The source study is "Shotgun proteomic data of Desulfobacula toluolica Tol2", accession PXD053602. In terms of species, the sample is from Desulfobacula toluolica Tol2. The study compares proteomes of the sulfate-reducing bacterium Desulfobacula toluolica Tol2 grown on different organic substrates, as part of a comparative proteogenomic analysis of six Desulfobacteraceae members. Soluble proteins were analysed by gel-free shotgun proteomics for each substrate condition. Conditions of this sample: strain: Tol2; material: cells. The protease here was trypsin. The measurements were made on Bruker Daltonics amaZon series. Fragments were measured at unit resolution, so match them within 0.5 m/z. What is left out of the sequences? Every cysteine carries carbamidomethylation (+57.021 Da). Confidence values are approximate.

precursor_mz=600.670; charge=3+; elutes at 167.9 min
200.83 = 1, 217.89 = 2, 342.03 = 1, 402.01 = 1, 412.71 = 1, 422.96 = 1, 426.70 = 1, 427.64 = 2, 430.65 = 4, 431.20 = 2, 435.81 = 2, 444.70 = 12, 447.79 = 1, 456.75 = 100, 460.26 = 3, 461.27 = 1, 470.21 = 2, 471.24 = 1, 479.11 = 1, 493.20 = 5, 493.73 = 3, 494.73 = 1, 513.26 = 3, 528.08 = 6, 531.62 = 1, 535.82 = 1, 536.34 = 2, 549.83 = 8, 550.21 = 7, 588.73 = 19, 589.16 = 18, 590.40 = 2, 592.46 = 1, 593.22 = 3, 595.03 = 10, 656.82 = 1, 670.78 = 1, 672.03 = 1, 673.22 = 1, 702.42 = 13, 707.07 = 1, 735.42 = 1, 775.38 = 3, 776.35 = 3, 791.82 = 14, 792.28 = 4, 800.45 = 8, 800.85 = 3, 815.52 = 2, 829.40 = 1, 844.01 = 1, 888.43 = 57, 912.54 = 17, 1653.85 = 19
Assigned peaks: 460.26: y4, 589.16: y5 +E, 702.42: y6 +L, 912.54: y8 +PI, 456.75: y8^2, 513.26: y9^2 +L, 800.45: y14^2, 775.38: b7, 888.43: b8 +L, 444.70: b8^2, 493.20: b9^2 +P, 549.83: b10^2 +I, 1653.85: b15, 435.81: b8-H2O^2, 595.03: precursor-H2O^3, 461.27: y4 isotope
Proposed peptide: ISSMKDLLPILEEIAK, almost certain, 99%
Modified residues: none | Chemical formula: C81H142N18O25S | Share of listed intensity explained: 72% | Bonds covered: 8 of 15 | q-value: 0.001 | Species: Desulfobacula toluolica